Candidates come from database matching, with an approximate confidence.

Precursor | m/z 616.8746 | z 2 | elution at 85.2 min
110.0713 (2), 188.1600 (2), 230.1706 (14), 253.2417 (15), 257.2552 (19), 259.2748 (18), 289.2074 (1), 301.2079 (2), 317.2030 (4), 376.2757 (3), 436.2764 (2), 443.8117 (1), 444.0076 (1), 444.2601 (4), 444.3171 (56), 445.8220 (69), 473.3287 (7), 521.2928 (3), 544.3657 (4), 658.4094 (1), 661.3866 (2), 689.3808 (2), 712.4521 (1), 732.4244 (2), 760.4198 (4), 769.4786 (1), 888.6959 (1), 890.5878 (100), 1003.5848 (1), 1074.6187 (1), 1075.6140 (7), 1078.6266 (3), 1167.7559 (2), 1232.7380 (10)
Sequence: [+229.1629]-SFGPAAPK[+229.1629]
Estimated confidence: probable
Other possibilities: n/a
Modifications: a TMT 6/10/11-plex tag on the N-terminus and a TMT 6/10/11-plex tag on K8 | Molecular formula: C52[13C]8H95N11[15N]2O14 | Error: +1.3 ppm | Backbone bonds with an ion: 6 of 7 | Protein's organism: Mytilus galloprovincialis | Observed mass: 1231.735 Da
Annotated peaks: 230.1706 -> tag ion, 289.2074 -> a(1), 317.2030 -> b(1), 376.2757 -> y(1), 436.2764 -> a(2), 473.3287 -> y(2), 521.2928 -> b(3), 544.3657 -> y(3), 661.3866 -> a(5), 689.3808 -> b(5), 712.4521 -> y(5), 732.4244 -> a(6), 760.4198 -> b(6), 769.4786 -> y(6), 1232.7380 -> p

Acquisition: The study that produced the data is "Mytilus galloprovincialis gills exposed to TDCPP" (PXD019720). organism=Mytilus galloprovincialis. Experimental condition: run type: fraction series; material: gills; mixed conditions: control, solvent control (acetone) and TDCPP 10 µg/L at 7 and 28 days; extract: high pH reversed-phase peptide fraction; fraction: fraction 7. Proteolysis was carried out with trypsin. What were the spectra measured on? LTQ Orbitrap Elite.